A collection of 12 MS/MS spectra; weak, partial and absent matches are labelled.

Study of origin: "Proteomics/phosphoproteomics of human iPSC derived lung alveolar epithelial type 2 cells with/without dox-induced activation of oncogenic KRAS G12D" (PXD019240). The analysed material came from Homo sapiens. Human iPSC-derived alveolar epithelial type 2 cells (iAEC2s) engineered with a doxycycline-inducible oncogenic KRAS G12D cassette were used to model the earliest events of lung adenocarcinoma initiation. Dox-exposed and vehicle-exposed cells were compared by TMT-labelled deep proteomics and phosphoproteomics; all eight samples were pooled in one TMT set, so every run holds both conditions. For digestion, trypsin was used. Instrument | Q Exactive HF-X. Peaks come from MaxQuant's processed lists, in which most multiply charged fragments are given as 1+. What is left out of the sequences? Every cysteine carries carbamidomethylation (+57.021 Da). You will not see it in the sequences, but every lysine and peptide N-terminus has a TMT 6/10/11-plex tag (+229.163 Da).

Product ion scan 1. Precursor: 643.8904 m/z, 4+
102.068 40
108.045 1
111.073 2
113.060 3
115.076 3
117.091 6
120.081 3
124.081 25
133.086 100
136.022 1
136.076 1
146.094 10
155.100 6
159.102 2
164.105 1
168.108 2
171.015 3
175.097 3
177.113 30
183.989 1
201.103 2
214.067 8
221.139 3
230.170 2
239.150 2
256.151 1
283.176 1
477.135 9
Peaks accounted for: nothing assigned
Assignment: no peptide assigned
Measured neutral mass: 2571.532 Da

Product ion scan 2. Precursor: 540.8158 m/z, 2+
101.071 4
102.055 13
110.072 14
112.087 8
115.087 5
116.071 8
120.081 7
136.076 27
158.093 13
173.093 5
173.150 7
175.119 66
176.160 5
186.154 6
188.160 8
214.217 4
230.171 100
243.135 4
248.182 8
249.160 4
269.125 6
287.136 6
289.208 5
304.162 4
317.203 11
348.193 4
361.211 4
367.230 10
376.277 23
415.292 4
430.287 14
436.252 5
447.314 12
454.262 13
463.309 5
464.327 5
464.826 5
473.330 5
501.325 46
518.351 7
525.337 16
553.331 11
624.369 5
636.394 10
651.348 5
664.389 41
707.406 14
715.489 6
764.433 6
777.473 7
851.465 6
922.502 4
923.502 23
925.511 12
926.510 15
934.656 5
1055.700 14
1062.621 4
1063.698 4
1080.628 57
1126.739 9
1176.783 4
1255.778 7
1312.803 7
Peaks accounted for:
mz,ion
175.119,y1 +R
304.162,y2 +E
651.348,y5 +AYI
764.433,y6 +L
317.203,b1 +S
430.287,b2 +L
501.325,b3 +A
664.389,b4 +Y
777.473,b5 +I
158.093,y1-17
287.136,y2-17
289.208,a1
473.330,a3
636.394,a4
1080.628,prec
348.193,internal LAY
102.055,E immonium
112.087,R-17 immonium
136.076,Y immonium
230.171,tag ion
Assignment: SLAYIER
Match probability: 0.80
Measured neutral mass: 1079.617 Da

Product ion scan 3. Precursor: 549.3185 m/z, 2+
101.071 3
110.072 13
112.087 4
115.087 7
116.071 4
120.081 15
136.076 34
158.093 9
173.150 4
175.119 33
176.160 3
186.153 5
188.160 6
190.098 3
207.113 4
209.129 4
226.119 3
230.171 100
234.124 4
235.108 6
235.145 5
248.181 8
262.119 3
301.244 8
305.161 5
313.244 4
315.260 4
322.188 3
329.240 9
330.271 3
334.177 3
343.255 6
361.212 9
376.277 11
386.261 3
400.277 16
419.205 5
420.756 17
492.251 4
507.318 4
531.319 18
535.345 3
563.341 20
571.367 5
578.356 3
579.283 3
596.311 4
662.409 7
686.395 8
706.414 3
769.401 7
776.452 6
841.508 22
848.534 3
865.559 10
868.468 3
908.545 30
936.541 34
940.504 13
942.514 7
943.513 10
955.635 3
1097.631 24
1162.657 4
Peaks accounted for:
mz,ion
175.119,y1 +R
322.188,y2 +F
769.401,y6
329.240,b1 +V
400.277,b2 +A
563.341,b3 +Y
662.409,b4 +V
776.452,b5 +N
158.093,y1-17
305.161,y2-17
419.205,y3-17
301.244,a1
535.345,a3
1097.631,prec
334.177,internal AYV
112.087,R-17 immonium
120.081,F immonium
136.076,Y immonium
230.171,tag ion
Assignment: VAYVNFR
Match probability: 0.85
PTMs: only the fixed ones
Elemental formula: C49[13C]4H81N12[15N]O12
Cleavages seen: 6 of 6
Measured neutral mass: 1096.622 Da

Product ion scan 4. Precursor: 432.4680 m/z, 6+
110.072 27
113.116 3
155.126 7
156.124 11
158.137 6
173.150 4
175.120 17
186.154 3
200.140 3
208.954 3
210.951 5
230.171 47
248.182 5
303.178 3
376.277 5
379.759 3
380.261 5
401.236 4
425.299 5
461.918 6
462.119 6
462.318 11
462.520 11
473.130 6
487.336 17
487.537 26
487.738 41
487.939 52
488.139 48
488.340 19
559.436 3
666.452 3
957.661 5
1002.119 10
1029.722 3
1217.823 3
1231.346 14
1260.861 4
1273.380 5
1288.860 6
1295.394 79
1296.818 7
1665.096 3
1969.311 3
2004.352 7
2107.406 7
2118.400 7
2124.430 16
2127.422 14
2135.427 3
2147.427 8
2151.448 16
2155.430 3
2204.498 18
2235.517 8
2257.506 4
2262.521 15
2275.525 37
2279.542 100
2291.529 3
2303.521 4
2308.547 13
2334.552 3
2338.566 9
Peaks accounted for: nothing assigned
Assignment: unassigned
Measured neutral mass: 2588.764 Da

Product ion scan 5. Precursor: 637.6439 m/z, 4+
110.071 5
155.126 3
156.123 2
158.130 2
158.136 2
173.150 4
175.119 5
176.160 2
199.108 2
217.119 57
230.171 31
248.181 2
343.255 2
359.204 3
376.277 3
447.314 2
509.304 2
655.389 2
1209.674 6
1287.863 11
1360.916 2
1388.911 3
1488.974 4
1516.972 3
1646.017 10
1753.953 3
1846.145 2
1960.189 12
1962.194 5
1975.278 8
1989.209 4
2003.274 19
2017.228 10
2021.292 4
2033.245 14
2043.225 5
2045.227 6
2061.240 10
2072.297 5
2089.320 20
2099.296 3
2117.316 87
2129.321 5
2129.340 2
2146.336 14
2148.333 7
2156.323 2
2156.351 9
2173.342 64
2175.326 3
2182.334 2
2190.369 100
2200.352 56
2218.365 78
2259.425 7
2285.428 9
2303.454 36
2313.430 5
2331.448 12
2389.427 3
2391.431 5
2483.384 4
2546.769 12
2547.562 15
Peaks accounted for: nothing assigned
Assignment: unidentified
Measured neutral mass: 2546.546 Da

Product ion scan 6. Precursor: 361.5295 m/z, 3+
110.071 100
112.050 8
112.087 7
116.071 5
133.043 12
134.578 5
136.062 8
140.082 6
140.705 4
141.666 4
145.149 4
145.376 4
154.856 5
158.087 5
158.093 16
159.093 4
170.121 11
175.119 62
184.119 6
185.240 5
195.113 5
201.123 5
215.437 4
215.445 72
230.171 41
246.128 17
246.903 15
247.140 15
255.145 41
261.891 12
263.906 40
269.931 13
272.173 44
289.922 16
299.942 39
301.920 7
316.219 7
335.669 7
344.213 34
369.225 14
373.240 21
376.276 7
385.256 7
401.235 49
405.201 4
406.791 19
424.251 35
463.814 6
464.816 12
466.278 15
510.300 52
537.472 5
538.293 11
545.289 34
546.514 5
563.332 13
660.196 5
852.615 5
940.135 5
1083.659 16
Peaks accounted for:
mz,ion
175.119,y1 +R
272.173,y2 +P
385.256,y3 +I
545.289,y4 +C
344.213,b1 +N
401.235,b2 +G
538.293,b3 +H
158.093,y1-17
255.145,y2-17
316.219,a1
373.240,a2
510.300,a3
110.071,H immonium
112.087,R-17 immonium
133.043,C(cam) immonium
230.171,tag ion
Assignment: NGHCIPR
Match probability: 0.90
PTMs: only the fixed ones
Elemental formula: C42[13C]4H76N15[15N]O12S
Cleavages seen: 6 of 6
Measured neutral mass: 1081.567 Da

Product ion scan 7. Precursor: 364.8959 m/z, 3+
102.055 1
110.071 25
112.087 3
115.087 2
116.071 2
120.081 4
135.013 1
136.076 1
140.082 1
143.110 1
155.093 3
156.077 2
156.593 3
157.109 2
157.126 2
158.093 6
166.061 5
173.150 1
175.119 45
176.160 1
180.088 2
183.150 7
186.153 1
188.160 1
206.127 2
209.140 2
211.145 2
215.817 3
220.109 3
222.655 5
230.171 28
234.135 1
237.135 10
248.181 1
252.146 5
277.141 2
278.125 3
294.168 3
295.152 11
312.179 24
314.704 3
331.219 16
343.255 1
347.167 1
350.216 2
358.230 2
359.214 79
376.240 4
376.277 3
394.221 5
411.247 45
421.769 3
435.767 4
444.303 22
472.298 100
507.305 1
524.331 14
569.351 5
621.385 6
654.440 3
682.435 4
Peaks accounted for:
mz,ion
175.119,y1 +R
312.179,y2 +H
156.593,y2(2+)
411.247,y3 +V
206.127,y3(2+)
524.331,y4 +I
621.385,y5 +P
359.214,b1 +E
472.298,b2 +I
569.351,b3 +P
682.435,b4 +I
157.109,y1-18
158.093,y1-17
294.168,y2-18
295.152,y2-17
394.221,y3-17
507.305,y4-17
331.219,a1
444.303,a2
654.440,a4
183.150,internal IP-28
209.140,internal VH-28
211.145,internal IP
237.135,internal VH
350.216,internal IVH
102.055,E immonium
110.071,H immonium
112.087,R-17 immonium
230.171,tag ion
Assignment: EIPIVHR
Match probability: 0.70
Competing matches: ELPIVHR (prob. 0.15)
Measured neutral mass: 1091.666 Da

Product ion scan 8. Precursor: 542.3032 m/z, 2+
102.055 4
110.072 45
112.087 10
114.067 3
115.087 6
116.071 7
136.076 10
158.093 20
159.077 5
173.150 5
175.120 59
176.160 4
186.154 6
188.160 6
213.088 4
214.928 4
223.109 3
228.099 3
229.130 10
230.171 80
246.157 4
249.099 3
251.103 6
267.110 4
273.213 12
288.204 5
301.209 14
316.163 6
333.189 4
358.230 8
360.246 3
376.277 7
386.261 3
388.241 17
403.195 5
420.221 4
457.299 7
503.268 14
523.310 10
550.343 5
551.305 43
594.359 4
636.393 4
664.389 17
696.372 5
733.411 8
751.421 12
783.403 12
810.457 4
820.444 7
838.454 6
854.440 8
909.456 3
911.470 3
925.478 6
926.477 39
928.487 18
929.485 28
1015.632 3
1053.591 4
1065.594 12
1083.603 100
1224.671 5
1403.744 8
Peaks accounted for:
mz,ion
175.120,y1 +R
246.157,y2 +A
333.189,y3 +S
420.221,y4 +S
696.372,y6 +YI
783.403,y7 +S
301.209,b1 +A
388.241,b2 +S
551.305,b3 +Y
664.389,b4 +I
751.421,b5 +S
838.454,b6 +S
158.093,y1-17
229.130,y2-17
316.163,y3-17
403.195,y4-17
733.411,b5-18
820.444,b6-18
273.213,a1
360.246,a2
523.310,a3
636.393,a4
810.457,a6
1083.603,prec
112.087,R-17 immonium
136.076,Y immonium
230.171,tag ion
Assignment: ASYISSAR
Match probability: 0.95
PTMs: only the fixed ones
Elemental formula: C44[13C]4H79N12[15N]O15
Cleavages seen: 7 of 7
Measured neutral mass: 1082.592 Da

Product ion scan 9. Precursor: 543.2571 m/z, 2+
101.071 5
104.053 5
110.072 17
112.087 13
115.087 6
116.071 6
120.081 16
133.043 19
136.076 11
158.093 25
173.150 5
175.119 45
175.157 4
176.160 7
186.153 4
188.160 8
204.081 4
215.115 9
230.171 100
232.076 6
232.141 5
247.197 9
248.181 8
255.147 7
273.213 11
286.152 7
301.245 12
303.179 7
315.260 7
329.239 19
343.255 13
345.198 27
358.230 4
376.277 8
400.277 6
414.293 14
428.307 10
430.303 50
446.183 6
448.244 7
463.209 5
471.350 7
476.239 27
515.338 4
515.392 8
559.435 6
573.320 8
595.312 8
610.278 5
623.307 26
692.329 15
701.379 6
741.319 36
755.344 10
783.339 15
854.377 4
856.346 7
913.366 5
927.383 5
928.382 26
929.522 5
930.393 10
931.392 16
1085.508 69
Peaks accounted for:
mz,ion
175.119,y1 +R
232.141,y2 +G
303.179,y3 +A
463.209,y4 +C
610.278,y5 +F
741.319,y6 +M
345.198,b1 +D
476.239,b2 +M
623.307,b3 +F
783.339,b4 +C
854.377,b5 +A
158.093,y1-17
215.115,y2-17
286.152,y3-17
446.183,y4-17
448.244,a2
595.312,a3
755.344,a4
1085.508,prec
104.053,M immonium
112.087,R-17 immonium
120.081,F immonium
133.043,C(cam) immonium
230.171,tag ion
Assignment: DMFCAGR
Match probability: 0.90
PTMs: only the fixed ones
Elemental formula: C42[13C]4H73N12[15N]O13S2
Cleavages seen: 6 of 6
Measured neutral mass: 1084.500 Da

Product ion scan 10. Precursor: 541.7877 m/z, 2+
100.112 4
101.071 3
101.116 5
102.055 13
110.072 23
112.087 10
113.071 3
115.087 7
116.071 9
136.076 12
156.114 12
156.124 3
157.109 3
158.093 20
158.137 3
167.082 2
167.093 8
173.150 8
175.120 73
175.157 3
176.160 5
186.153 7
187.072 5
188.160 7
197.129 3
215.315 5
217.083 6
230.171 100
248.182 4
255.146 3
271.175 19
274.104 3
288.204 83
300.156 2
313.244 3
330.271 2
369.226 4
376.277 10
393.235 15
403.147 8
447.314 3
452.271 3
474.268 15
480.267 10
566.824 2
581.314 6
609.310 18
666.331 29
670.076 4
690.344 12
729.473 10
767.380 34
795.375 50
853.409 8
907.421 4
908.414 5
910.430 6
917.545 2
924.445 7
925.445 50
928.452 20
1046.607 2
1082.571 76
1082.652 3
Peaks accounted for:
mz,ion
175.120,y1 +R
288.204,y2 +I
474.268,y4 +GE
690.344,y6 +SE
393.235,b1 +Y
480.267,b2 +S
609.310,b3 +E
666.331,b4 +G
795.375,b5 +E
157.109,y1-18
158.093,y1-17
271.175,y2-17
452.271,a2
581.314,a3
767.380,a5
1082.571,prec
187.072,internal EG
217.083,internal SE
274.104,internal SEG
300.156,internal GEI
403.147,internal SEGE
102.055,E immonium
112.087,R-17 immonium
136.076,Y immonium
230.171,tag ion
Assignment: YSEGEIR
Match probability: 0.75
Measured neutral mass: 1081.561 Da

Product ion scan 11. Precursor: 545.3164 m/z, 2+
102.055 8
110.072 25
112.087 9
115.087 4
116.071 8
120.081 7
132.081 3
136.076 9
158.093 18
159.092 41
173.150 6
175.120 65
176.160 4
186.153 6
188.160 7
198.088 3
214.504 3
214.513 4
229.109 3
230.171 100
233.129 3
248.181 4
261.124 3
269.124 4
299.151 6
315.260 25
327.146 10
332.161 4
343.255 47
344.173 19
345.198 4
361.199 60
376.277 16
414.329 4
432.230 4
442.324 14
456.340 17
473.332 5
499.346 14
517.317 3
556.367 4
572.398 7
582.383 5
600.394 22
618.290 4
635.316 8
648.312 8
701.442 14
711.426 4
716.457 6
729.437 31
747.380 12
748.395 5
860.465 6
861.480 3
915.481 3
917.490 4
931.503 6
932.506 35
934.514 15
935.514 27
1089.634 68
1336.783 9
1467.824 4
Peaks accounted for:
mz,ion
175.120,y1 +R
361.199,y2 +W
648.312,y5 +GTE
747.380,y6 +V
343.255,b1 +L
442.324,b2 +V
499.346,b3 +G
600.394,b4 +T
729.437,b5 +E
158.093,y1-17
344.173,y2-17
582.383,b4-18
711.426,b5-18
315.260,a1
414.329,a2
572.398,a4
701.442,a5
1089.634,prec
102.055,E immonium
112.087,R-17 immonium
159.092,W immonium
230.171,tag ion
Assignment: LVGTEWR
Match probability: 0.80
Measured neutral mass: 1088.618 Da

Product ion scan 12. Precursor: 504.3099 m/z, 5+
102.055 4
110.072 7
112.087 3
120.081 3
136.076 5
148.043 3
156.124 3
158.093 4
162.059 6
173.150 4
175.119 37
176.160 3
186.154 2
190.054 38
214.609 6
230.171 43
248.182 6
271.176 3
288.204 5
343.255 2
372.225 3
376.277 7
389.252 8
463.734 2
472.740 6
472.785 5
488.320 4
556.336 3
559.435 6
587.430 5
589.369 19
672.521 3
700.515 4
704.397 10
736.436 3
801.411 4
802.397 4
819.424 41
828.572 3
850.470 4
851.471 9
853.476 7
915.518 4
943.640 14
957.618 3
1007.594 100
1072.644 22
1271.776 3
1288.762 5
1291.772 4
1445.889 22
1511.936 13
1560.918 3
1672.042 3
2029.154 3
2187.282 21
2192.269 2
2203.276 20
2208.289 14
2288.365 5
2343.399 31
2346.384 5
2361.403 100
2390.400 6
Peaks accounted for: nothing assigned
Assignment: not identified
Measured neutral mass: 2516.513 Da